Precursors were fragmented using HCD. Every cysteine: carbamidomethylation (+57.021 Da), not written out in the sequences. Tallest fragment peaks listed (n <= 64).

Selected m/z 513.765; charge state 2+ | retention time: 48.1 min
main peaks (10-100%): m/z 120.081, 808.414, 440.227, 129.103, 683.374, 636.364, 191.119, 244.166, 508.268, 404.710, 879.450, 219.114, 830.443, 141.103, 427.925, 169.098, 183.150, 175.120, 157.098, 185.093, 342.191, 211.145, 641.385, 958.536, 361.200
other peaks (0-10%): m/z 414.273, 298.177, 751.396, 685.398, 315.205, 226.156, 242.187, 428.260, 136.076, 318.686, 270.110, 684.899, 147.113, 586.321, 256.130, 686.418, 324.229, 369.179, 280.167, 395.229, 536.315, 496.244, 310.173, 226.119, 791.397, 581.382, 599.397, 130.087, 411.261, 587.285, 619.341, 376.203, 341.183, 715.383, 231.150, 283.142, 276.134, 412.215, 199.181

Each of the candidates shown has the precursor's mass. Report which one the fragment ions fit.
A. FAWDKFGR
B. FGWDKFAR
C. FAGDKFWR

The answer is C, FAGDKFWR. Per candidate, the matched b and y ions number 6 for A, 3 for B and 13 for C.

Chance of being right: 99%
Matched peaks: 120.081 -> imm F | 175.120 -> y1 | 191.119 -> a2 | 219.114 -> b2 | 276.134 -> b3 | 310.173 -> y4-NH3(2+) | 318.686 -> y4(2+) | 361.200 -> y2 | 376.203 -> y5(2+) | 404.710 -> y6(2+) | 440.227 -> y7(2+) | 508.268 -> y3 | 619.341 -> y4-NH3 | 636.364 -> y4 | 751.396 -> y5 | 808.414 -> y6 | 879.450 -> y7